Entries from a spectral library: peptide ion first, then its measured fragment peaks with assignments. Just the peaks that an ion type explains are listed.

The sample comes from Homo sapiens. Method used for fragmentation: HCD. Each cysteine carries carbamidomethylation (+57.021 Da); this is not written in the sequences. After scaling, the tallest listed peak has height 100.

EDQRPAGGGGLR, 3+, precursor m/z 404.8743
112.087 12 Imm-R-NH3
115.050 8 internal GG
141.103 6 internal PA-CO
158.092 8 y1-NH3
169.097 6 internal PA
173.116 5 y3++
175.119 31 y1
201.627 8 y4++
226.119 9 internal PAG
227.066 20 b2-H2O
230.137 14 y5++
244.093 8 internal DQ
256.117 27 b4-H2O++
285.167 6 internal QR
288.203 8 y2
328.199 3 y3-NH3
342.693 15 y8++
345.224 26 y3
355.125 15 b3-H2O
382.221 4 internal QRP
385.221 5 y4-NH3
400.194 3 internal DQR
402.245 40 y4
412.232 5 y9-NH3++
420.743 38 y9++
442.242 5 y5-NH3
459.267 34 y5
476.259 36 y10-NH3++
484.771 54 y10++
499.262 9 y6-NH3
511.225 95 b4-H2O
516.288 100 y6
529.237 3 b4
542.284 30 y11++
587.325 30 y7
679.318 8 b6-H2O
684.378 39 y8
736.340 8 b7-H2O
ID confidence: 99%

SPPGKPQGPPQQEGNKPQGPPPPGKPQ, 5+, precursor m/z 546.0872
101.072 10 Imm-Q
102.055 10 Imm-E
127.087 7 internal PG-CO
147.076 6 y1
155.082 10 internal PG
157.097 100 a2
185.092 52 b2
186.124 12 internal GK
226.119 20 y2-H2O
244.130 68 y2
283.140 9 internal PQG
283.177 40 internal PGK
312.180 12 y6++
323.171 7 internal PPQ
360.706 13 y7++
380.230 32 internal PPGK
409.232 11 y8++
411.235 7 y4-H2O
423.727 24 b9++
429.247 8 y4
477.285 10 internal PPGKP
508.286 7 internal PGKPQ
526.299 91 y5
536.283 12 b11++
600.310 9 b12++
605.303 6 internal PQGPPQ
623.351 86 y6
637.324 13 b19+++
637.657 16 b19+++ isotope
699.879 14 y14++
720.405 41 y7
764.399 8 y15++
819.913 6 y16-NH3++
1099.591 9 y11
ID confidence: 99%

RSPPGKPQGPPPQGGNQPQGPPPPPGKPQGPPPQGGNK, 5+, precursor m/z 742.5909
101.071 6 Imm-Q
127.087 23 internal PG-CO
129.102 10 y1-H2O
155.082 26 internal PG
167.118 7 internal PP-CO
195.113 15 internal PP
198.124 7 internal PQ-CO
226.119 41 internal PQ
244.141 23 b2
252.135 9 y5++
283.140 24 internal PQG
283.176 6 internal PGK
380.229 11 internal PPGK
453.252 10 b9++
485.928 8 y15+++
538.779 8 y11++
550.305 12 b11++
550.630 20 y17+++
560.957 35 b17+++
582.981 36 y18+++
623.361 25 b6
655.002 19 b20+++
662.860 40 b13++
671.347 10 y14-NH3++
677.025 27 y21+++
679.862 12 y14++
691.372 10 b14++
697.363 7 y7
719.881 20 b15++
728.389 51 y15++
794.416 12 y8
825.442 91 y17++
832.421 23 b17-NH3++
840.932 100 b17++
851.437 11 y9
873.968 48 y18++
902.479 55 y19++
905.496 10 b9
957.992 11 y20-NH3++
973.486 13 b20-NH3++
981.998 31 b20++
1015.034 31 y21++
1076.548 20 y11
1358.720 8 y14
1455.773 12 y15
ID confidence: 99%

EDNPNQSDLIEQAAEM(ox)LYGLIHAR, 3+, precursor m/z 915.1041
102.055 28 a1
175.119 31 y1
212.103 50 internal NP
217.082 10 a2
227.066 36 b2-H2O
229.130 11 y2-NH3
230.077 10 internal DN
240.098 12 internal EQ-H2O
245.077 43 b2
246.156 43 y2
258.109 16 internal EQ
277.085 10 internal EM(ox)
316.150 13 internal SDL
340.162 32 internal PNQ
341.109 50 b3-H2O
348.123 11 internal AEM(ox)
359.120 34 b3
383.215 87 y3
415.238 12 y7++
496.300 52 y4
542.221 20 internal PNQSD
545.298 10 y9++
552.206 12 b5-H2O
609.384 17 y5
645.338 14 y11++
655.305 13 internal PNQSDL
666.405 100 y6
680.264 16 b6-H2O
680.857 13 y12++
681.251 10 b6-NH3
698.274 9 b6
744.886 10 y13++
795.735 36 y21+++
809.408 27 y14++
829.470 82 y7
865.950 19 y15++
922.492 13 y16++
942.554 37 y8
980.006 17 y17++
1023.522 40 y18++
1025.592 10 y9-CH4SO
1079.041 15 y19-NH3++
1087.552 17 y19++
1089.589 25 y9
1144.572 13 y20++
1154.634 11 y10-CH4SO
1161.100 12 y21-CH4SO++
1184.590 10 y21-NH3++
1193.100 38 y21++
1218.633 27 y10
1225.672 10 y11-CH4SO
1289.669 27 y11
1360.708 18 y12
1617.809 12 y14
ID confidence: 99%